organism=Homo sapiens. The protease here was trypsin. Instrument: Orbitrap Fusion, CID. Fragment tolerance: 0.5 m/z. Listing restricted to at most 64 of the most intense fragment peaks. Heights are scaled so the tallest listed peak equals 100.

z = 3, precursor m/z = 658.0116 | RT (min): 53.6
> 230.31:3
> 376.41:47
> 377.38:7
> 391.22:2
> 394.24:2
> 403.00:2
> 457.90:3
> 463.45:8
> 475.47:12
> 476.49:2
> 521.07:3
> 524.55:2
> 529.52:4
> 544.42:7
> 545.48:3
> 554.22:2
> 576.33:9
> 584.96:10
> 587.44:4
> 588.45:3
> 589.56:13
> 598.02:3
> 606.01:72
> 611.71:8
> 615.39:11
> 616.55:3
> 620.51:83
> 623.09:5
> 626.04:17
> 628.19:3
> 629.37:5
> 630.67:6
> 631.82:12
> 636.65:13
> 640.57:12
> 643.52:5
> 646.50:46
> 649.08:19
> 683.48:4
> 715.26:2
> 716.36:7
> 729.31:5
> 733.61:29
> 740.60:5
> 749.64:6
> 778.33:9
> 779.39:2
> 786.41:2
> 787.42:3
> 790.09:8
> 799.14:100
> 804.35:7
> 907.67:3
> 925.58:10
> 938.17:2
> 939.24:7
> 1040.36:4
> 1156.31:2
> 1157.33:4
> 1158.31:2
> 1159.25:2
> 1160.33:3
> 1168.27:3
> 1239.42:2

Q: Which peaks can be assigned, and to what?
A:
376.41: y1+
475.47: y2+
589.56: y3+
646.50: y4+
733.61: y5+
524.55: y8++
598.02: y9++
544.42: b3+
615.39: b4+
778.33: b5+
925.58: b6+
521.07: b7++
584.96: b8++
620.51: b9++
749.64: b12++
799.14: b13++
611.71: b9-H2O++
790.09: b13-H2O++
377.38: y1+ 13C
476.49: y2+ 13C
545.48: b3+ 13C
616.55: b4+ 13C
779.39: b5+ 13C

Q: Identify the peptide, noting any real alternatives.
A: [+229.1629]-NSIAYM[+15.9949]DQASGNVK[+229.1629]
How sure: 99%

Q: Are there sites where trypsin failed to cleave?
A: There are none.